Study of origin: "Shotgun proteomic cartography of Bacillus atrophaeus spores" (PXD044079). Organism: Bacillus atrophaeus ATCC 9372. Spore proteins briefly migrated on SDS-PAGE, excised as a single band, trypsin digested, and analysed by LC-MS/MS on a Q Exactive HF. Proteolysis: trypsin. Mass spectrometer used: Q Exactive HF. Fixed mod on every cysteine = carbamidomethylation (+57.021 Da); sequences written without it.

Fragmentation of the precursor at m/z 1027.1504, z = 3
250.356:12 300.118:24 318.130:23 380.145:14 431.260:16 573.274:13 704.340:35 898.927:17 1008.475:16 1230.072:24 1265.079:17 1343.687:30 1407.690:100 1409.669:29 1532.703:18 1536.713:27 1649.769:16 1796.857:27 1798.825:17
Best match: TSEYAASMGGSQIFLEPGEEM[+15.9949]TVKEMLK
Reliability: 30%
Other contenders: TSEYAASMGGSQIFLEPGEEMTVKEM[+15.9949]LK (30%); other (40%)
The peaks do not settle the modification site.
Neutral mass: 3078.429 Da
Marked peaks, taking the likeliest candidate: y12 (1407.69); y12^2 (704.34); y15 (1796.86); y13 (1536.71); b3-18 (300.12); b3 (318.13); y15^2 (898.93); y14 (1649.77); int SEY (380.15)